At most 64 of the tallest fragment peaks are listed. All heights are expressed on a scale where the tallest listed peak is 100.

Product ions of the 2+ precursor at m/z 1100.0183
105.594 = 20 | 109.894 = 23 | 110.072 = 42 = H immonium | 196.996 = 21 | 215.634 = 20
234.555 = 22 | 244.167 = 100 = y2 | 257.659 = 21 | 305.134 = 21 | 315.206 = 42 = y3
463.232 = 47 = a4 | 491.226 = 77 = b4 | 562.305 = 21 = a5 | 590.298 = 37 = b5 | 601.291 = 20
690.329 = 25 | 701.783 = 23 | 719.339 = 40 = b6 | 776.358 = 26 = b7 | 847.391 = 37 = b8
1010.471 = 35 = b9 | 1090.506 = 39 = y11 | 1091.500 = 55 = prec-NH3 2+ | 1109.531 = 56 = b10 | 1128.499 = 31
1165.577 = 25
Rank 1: (-17.03)-QELHVEGAYVGDSSNDTVAPK
Confidence in the match: 0.90
Mods: cyclisation to pyroglutamate on the N-terminus
Calculated mass: 2198.0128 Da
Bonds covered: 9 of 20
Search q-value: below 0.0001
Species: Saccharomyces cerevisiae
Stretches of unproven order: Q1-H4, G11-V18, P20-K21

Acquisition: Derived from Saccharomyces cerevisiae. Sample details: material: mitochondria; genotype: wild type; method: Orbitrap Exploris 480, DDA positive mode. Protease used: trypsin. Fragmentation type: HCD.